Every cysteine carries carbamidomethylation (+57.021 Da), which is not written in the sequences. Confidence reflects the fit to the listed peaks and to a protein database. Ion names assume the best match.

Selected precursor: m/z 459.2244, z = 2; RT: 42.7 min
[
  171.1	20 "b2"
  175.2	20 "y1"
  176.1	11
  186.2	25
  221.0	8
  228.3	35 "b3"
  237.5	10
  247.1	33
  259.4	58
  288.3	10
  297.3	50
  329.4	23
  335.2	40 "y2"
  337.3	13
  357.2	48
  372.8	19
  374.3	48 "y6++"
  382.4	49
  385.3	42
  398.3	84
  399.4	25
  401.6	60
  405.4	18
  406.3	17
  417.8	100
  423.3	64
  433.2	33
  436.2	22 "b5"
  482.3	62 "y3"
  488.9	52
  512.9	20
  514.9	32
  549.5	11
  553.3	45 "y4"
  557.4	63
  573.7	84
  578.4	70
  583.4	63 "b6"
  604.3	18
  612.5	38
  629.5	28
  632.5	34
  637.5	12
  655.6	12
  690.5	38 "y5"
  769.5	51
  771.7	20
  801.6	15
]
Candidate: LGGHAFCR (high)
Modifications: only the fixed ones | Elemental formula: C39H60N14O10S | Explained intensity: 22% | Bond coverage: 6 of 7 | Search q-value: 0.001 | From protein: Coagulation factor XII (F12, P00748) | Taxon: Homo sapiens | Measured neutral mass: 916.434 Da | Cleavage: one end was not made by the enzyme | Order not fixed by the main ion series: L1-G2

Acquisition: The sample comes from Homo sapiens. Recorded for this sample: material: blood plasma, immunodepleted of 14 abundant proteins. Enzymatic digestion was performed using trypsin. The instrument in this experiment was LTQ Orbitrap Elite; ions were fragmented by CID. Fragment m/z values are accurate only to about 0.5.